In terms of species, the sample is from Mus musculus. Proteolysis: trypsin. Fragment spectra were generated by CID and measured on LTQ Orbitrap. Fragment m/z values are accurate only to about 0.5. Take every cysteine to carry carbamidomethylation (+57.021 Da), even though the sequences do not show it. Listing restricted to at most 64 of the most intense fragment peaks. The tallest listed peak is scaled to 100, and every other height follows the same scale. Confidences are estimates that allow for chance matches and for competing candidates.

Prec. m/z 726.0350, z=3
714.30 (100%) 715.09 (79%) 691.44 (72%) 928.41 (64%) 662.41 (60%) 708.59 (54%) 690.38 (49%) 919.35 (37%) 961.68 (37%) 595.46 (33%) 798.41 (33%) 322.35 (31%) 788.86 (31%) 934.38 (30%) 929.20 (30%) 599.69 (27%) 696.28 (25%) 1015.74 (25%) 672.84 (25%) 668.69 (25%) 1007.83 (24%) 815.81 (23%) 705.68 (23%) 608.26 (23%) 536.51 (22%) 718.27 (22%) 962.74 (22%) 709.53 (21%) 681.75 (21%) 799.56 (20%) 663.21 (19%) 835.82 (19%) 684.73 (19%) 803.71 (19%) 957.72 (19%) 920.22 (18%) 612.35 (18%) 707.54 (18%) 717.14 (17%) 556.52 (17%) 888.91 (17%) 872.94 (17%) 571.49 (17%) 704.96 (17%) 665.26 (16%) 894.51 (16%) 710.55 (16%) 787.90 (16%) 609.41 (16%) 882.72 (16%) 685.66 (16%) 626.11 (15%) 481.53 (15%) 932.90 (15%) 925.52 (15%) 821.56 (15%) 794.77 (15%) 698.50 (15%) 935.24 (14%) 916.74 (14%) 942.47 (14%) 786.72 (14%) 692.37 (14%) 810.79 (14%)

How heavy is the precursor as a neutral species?
It is 2175.083 Da, since (m/z − 1.00728) × 3 gives that value.

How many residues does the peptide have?
Residues: 18.

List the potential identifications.
FFHLIQLGDGSYNLNFYK
Match confidence: high
Alternatives: n/a

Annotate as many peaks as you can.
798.41 → y6
961.68 → y7
872.94 → y15++
536.51 → b9++
608.26 → b11++
803.71 → b14++
1015.74 → b17++
799.56 → y6 M+1
962.74 → y7 M+1

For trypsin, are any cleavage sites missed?
Count: 0.